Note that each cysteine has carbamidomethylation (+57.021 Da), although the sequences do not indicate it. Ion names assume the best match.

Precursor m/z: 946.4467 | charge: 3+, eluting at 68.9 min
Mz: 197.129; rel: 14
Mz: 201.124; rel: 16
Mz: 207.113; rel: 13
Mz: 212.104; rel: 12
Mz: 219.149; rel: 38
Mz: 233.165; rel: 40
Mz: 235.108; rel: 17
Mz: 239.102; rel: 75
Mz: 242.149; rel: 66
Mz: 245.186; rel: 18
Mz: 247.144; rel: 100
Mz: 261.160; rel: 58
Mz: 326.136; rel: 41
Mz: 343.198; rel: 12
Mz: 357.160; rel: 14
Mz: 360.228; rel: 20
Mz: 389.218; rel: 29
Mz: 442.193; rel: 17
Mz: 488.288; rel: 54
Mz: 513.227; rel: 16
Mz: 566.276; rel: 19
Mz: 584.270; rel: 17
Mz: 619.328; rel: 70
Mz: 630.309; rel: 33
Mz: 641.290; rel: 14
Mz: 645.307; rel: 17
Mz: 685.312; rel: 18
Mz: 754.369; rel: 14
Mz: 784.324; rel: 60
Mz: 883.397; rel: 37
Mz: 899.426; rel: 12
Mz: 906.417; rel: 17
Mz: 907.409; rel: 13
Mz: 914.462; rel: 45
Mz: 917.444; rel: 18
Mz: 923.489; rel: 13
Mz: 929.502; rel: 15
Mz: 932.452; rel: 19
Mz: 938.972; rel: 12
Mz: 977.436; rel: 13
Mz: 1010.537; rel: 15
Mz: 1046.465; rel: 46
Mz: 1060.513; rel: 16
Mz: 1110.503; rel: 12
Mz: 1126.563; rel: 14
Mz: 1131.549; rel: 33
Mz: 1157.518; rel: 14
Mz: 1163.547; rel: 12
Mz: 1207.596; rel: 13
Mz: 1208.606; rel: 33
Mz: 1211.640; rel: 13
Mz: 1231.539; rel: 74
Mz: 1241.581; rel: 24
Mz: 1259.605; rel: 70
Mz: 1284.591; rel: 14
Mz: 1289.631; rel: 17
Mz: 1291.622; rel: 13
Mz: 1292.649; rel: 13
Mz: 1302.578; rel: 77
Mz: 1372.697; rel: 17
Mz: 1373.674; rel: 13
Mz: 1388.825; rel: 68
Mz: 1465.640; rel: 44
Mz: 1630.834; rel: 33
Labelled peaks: 247.144 -> b2; 1302.578 -> y12; 239.102 -> y2; 1231.539 -> y11; 1259.605 -> b12; 619.328 -> b5; 242.149 -> int(LQ); 784.324 -> y7; 261.160 -> int(FL); 488.288 -> b4; 1046.465 -> y9; 1465.640 -> y13; 326.136 -> y3; 233.165 -> int(FL-CO); 219.149 -> a2; 883.397 -> y8; 1131.549 -> b10; 389.218 -> int(FLQ); 1241.581 -> b12-H2O; 360.228 -> b3; 932.452 -> b8; 235.108 -> int(YA); 442.193 -> int(PSEQ); 1372.697 -> b13; 584.270 -> int(PSEQAA); 1060.513 -> b9; 513.227 -> int(PSEQA); 357.160 -> int(QMP); 1291.622 -> b24-NH3²⁺; 207.113 -> int(YA-CO)
First choice: VFLQMPSEQAAGLYAGQYVHSSFSGY - near certain
PTMs: none
Molecular formula: C130H185N31O39S
Theoretical neutral mass: 2836.3167 Da
Precursor mass error: +0.6 ppm
Explained intensity: 66%
Backbone bonds with an ion: 16 of 25
Protein's organism: Homo sapiens
Precursor neutral mass: 2836.318 Da
Stretches of unproven order: V1-F2, P6-E8, A11-G12, G16-Q17, H20-F23, G25-Y26

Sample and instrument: Sample origin: Homo sapiens. Fragmentation was done with HCD.